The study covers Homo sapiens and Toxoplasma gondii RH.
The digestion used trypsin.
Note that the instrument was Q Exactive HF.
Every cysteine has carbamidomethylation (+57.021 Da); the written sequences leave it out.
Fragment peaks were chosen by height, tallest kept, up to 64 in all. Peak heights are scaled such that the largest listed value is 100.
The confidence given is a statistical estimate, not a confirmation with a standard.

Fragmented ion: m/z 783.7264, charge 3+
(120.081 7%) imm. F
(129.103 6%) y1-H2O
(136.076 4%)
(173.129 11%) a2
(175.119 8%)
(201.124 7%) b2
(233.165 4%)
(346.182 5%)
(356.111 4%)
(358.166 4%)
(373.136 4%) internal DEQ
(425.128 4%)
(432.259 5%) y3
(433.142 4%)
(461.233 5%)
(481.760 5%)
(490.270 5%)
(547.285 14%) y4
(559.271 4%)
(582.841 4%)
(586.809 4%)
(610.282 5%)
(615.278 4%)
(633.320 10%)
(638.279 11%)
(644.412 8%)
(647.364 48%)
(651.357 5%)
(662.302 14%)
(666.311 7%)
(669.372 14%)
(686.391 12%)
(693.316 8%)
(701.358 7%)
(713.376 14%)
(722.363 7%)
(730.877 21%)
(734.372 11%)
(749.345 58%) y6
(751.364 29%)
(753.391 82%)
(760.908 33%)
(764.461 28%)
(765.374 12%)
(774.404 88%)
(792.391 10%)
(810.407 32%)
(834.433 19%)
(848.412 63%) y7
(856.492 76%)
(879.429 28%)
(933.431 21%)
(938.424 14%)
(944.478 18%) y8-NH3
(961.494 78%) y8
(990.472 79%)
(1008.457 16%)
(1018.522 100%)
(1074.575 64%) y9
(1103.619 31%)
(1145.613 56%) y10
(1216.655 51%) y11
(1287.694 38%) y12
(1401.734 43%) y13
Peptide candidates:
1. SLEDEQVFNAAALLVSDDREK (secure, 99%)
Mass error: +3.3 ppm; Bonds covered: 11 of 20; Taxon: Toxoplasma gondii; Precursor neutral mass: 2348.157 Da; Residues the ladder does not order: S1-L2, E3-F8, S16-D17, R19-K21